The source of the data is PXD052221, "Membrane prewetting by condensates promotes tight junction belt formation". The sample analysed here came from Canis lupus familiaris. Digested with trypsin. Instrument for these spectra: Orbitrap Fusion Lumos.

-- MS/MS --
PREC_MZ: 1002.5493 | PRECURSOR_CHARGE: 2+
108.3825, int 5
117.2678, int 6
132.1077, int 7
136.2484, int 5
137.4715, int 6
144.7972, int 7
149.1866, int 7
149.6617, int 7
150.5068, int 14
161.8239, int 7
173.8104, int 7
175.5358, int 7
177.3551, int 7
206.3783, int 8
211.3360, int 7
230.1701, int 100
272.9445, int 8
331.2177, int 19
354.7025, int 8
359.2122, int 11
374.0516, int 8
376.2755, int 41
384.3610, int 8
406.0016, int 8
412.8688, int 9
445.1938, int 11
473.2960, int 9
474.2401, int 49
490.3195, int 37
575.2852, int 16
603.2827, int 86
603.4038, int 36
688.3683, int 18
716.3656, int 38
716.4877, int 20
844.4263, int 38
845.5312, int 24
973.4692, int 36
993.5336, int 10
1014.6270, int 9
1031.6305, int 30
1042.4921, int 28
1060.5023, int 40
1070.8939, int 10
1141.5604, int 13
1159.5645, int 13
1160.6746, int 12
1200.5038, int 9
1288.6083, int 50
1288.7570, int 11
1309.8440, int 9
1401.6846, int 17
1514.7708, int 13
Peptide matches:
1. [TMT6plex]-EDEIQESVEIINK[TMT6plex], 0.99
Mass error: +0.6 ppm
Share of listed intensity explained: 79%
Observed mass: 2003.084 Da
Residues whose order the peaks leave open: none
Peak assignments: tag ion (230.17), a1 (331.22), b1 (359.21), y1 (376.28), ESVE internal (445.19), y2-NH3 (473.30), b2 (474.24), y2 (490.32), a3 (575.29), b3 (603.28), y3 (603.40), a4 (688.37), b4 (716.37), y4 (716.49), b5 (844.43), y5 (845.53), b6 (973.47), y7 (1031.63), b7-H2O (1042.49), b7 (1060.50), b8-H2O (1141.56), b8 (1159.56), y8 (1160.67), b9 (1288.61), b10 (1401.68), b11 (1514.77)